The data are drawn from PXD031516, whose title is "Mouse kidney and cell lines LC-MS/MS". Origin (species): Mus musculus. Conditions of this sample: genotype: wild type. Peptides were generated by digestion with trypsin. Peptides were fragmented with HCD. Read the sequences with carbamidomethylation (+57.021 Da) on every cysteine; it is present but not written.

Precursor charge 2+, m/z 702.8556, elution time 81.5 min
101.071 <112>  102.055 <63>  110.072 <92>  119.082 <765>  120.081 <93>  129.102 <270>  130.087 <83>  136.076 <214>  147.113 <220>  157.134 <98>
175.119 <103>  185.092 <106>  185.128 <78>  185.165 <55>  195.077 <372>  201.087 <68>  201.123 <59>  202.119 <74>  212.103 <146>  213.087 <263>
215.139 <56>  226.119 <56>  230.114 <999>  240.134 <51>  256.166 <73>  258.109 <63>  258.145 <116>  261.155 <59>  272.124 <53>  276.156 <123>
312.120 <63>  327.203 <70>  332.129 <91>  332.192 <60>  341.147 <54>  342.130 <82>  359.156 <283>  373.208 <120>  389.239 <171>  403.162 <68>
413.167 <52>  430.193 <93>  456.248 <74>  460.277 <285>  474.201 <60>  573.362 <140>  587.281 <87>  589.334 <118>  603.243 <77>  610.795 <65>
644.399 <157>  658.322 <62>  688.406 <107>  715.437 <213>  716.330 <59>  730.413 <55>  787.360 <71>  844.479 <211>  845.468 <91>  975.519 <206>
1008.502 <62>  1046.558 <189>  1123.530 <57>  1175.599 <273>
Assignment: TQEAMEAALALEK
P(correct): 0.99
Could also be: none close
Mods: none
Chemical formula: C59H101N15O22S
Theoretical neutral mass: 1403.6966 Da
Precursor mass error: +0.0 ppm
Protein: Ferritin (Ftl2, Q3ULW5)
Species: Mus musculus
Order taken from the database: T1-Q2
Matched peaks:
  230.114 b2
  460.277 y4
  359.156 b3
  1175.599 y11
  129.102 y1-H2O
  213.087 b2-NH3
  147.113 y1
  715.437 y7
  844.479 y8
  975.519 y9
  1046.558 y10
  389.239 y3
  644.399 y6
  212.103 b2-H2O
  573.362 y5
  276.156 y2
  258.145 y2-H2O
  101.071 immonium Q
  157.134 int. AL-CO
  430.193 b4
  332.129 int. EAM
  130.087 y1-NH3
  342.130 b3-NH3
  185.128 int. AL
  202.119 a2
  256.166 int. AAL
  327.203 int. AALA
  201.087 int. EA
  403.162 int. AMEA
  102.055 immonium E
  258.109 int. QE
  341.147 b3-H2O
  272.124 int. EAA
  413.167 b4-NH3